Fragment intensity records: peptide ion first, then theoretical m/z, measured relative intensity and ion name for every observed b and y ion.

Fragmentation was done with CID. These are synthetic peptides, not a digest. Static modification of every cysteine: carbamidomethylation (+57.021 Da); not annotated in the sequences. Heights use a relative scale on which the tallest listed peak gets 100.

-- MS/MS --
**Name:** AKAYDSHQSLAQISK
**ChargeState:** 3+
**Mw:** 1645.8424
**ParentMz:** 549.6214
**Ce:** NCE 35
peak;mz;int;annotation
1;200.14;5;b2
2;234.14;3;y2
3;271.18;1;b3
4;347.23;2;y3
5;373.72;2;y7^2+
6;387.18;2;b7^2+
7;437.75;2;y8^2+
8;451.21;7;b8^2+
9;494.73;2;b9^2+
10;506.28;5;y9^2+
11;607.31;4;y11^2+
12;650.82;3;b12^2+
13;659.41;4;y6
14;688.84;16;y12^2+
15;707.36;3;b13^2+
16;724.36;100;y13^2+
17;746.44;12;y7
18;750.88;2;b14^2+
19;773.36;4;b7
20;788.41;2;y14^2+
21;874.50;7;y8

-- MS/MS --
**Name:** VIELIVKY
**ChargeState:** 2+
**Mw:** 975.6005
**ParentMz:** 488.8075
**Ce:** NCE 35
peak;mz;int;annotation
1;182.08;46;y1
2;213.16;20;b2
3;310.18;17;y2
4;342.20;14;b3
5;382.73;6;y6^2+
6;398.27;100;b7^2+
7;409.24;14;y3
8;439.27;2;y7^2+
9;455.29;14;b4
10;522.33;13;y4
11;568.37;22;b5
12;635.41;13;y5
13;667.44;49;b6
14;764.46;61;y6
15;795.53;59;b7
16;877.54;2;y7

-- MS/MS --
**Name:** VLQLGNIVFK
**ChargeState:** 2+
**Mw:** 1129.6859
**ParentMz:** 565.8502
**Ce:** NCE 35
peak;mz;int;annotation
1;213.16;20;b2
2;294.18;21;y2
3;341.22;50;b3
4;393.25;17;y3
5;395.74;1;y7^2+
6;454.30;32;b4
7;459.77;85;y8^2+
8;506.33;6;y4
9;511.32;6;b5
10;516.32;19;y9^2+
11;620.38;10;y5
12;625.37;2;b6
13;677.40;100;y6
14;738.45;6;b7
15;790.48;67;y7
16;837.52;13;b8
17;918.54;47;y8
18;984.59;9;b9

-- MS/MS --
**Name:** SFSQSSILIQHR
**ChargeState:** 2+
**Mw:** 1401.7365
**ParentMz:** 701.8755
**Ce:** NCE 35
peak;mz;int;annotation
1;235.11;7;b2
2;312.18;18;y2
3;322.14;4;b3
4;390.25;1;y6^2+
5;433.76;1;y7^2+
6;440.24;80;y3
7;450.20;5;b4
8;477.28;4;y8^2+
9;537.23;9;b5
10;541.31;11;y9^2+
11;553.32;77;y4
12;584.83;77;y10^2+
13;614.82;4;b11^2+
14;624.26;4;b6
15;658.36;11;y11^2+
16;666.40;100;y5
17;737.35;7;b7
18;779.49;35;y6
19;850.43;13;b8
20;866.52;48;y7
21;953.55;62;y8
22;963.51;10;b9
23;1081.61;10;y9
24;1091.57;7;b10
25;1168.64;11;y10
26;1228.63;12;b11

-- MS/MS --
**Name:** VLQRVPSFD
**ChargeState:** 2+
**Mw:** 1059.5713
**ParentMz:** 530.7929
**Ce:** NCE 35
peak;mz;int;annotation
1;213.16;9;b2
2;249.16;3;b4^2+
3;281.11;8;y2
4;341.22;3;b3
5;347.22;2;b6^2+
6;368.15;1;y3
7;390.74;2;b7^2+
8;424.72;13;y7^2+
9;464.27;62;b8^2+
10;465.20;100;y4
11;481.26;14;y8^2+
12;497.32;8;b4
13;564.27;7;y5
14;596.39;94;b5
15;693.44;3;b6
16;720.37;13;y6
17;780.47;14;b7
18;848.43;40;y7
19;927.54;4;b8
20;961.51;1;y8

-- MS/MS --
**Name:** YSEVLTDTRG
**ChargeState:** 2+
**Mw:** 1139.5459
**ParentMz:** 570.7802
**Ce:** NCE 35
peak;mz;int;annotation
1;232.14;2;y2
2;251.10;13;b2
3;331.68;2;y6^2+
4;333.19;23;y3
5;380.15;17;b3
6;381.21;2;y7^2+
7;445.73;3;y8^2+
8;448.22;41;y4
9;479.21;42;b4
10;489.25;2;y9^2+
11;533.26;34;b9^2+
12;549.26;100;y5
13;592.30;22;b5
14;662.35;80;y6
15;693.35;12;b6
16;761.42;35;y7
17;808.37;11;b7
18;890.46;31;y8
19;977.49;3;y9

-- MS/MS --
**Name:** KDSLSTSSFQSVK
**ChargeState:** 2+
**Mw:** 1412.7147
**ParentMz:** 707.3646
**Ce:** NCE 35
peak;mz;int;annotation
1;244.13;16;b2
2;246.18;3;y2
3;331.16;7;b3
4;333.21;12;y3
5;391.71;2;y7^2+
6;444.25;14;b4
7;461.27;6;y4
8;477.23;1;b9^2+
9;485.75;3;y9^2+
10;531.28;9;b5
11;541.26;2;b10^2+
12;584.78;4;b11^2+
13;585.80;3;y11^2+
14;608.34;12;y5
15;632.33;8;b6
16;634.31;1;b12^2+
17;643.32;2;y12^2+
18;695.37;20;y6
19;719.36;6;b7
20;782.40;42;y7
21;806.39;7;b8
22;883.45;51;y8
23;953.46;15;b9
24;970.48;100;y9
25;1081.52;13;b10
26;1083.57;19;y10
27;1168.55;11;b11
28;1170.60;53;y11
29;1267.62;28;b12
30;1285.63;65;y12